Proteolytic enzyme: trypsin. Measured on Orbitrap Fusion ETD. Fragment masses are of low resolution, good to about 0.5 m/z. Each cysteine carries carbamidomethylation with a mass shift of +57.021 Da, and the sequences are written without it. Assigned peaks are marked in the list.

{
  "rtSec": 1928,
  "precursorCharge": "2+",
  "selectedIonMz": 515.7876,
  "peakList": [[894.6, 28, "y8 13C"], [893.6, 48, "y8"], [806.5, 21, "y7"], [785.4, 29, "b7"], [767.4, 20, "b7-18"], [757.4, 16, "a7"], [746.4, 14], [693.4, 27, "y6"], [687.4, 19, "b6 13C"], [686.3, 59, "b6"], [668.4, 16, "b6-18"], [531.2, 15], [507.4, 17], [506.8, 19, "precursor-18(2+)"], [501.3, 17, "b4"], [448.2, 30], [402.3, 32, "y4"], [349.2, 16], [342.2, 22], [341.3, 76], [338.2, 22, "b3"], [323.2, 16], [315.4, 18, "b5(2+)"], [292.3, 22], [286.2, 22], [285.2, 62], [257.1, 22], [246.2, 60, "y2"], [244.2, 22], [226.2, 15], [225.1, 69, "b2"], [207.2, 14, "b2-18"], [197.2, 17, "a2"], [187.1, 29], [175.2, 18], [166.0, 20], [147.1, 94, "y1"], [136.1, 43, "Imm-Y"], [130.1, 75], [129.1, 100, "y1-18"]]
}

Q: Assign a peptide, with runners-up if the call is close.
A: {"HSIYQGVVK": "99%"}

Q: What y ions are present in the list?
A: y1, y2, y4, y6, y7 and y8.